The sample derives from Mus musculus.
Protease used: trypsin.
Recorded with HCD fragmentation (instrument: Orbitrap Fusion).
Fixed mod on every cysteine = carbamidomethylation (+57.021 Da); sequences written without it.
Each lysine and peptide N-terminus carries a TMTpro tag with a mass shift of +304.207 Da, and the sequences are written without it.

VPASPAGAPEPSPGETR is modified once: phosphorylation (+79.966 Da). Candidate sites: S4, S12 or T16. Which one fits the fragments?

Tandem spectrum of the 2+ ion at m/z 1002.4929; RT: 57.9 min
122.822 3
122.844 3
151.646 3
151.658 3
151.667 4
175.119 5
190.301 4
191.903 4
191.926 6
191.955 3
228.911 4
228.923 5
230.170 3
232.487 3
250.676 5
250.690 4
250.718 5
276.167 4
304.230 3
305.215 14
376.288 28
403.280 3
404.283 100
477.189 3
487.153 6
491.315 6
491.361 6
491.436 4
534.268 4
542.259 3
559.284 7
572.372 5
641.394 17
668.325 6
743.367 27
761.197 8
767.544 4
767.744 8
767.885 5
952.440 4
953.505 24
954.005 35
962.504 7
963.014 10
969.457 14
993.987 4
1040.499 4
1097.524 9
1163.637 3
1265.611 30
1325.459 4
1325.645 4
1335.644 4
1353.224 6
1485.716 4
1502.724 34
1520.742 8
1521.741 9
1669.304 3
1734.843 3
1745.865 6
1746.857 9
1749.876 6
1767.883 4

It sits on S4: VPAS[Phospho]PAGAPEPSPGETR. Placement on S4 fits y7 at 743.367, y9 at 969.457 and y13 at 1265.611; placement on S12 does not. ion(s): y7 at 743.367, y9 at 969.457 and y13 at 1265.611 | fits: S4 | does not fit: T16.

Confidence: near certain, 99%
Matched peaks: b1 (404.28) | precursor-H3PO4++ M+1 (954.01) | y16-H3PO4 (1502.72) | y13 (1265.61) | a1 (376.29) | y7 (743.37) | precursor-H3PO4++ (953.51) | b4-H3PO4 (641.39) | cleaved tag (305.22) | y9 (969.46) | y11 (1097.52) | y5 (559.28) | y1 (175.12) | b3 (572.37) | y2 (276.17) | y10 (1040.50) | y9-NH3 (952.44) | b10-H3PO4 (1163.64) | y5-NH3 (542.26)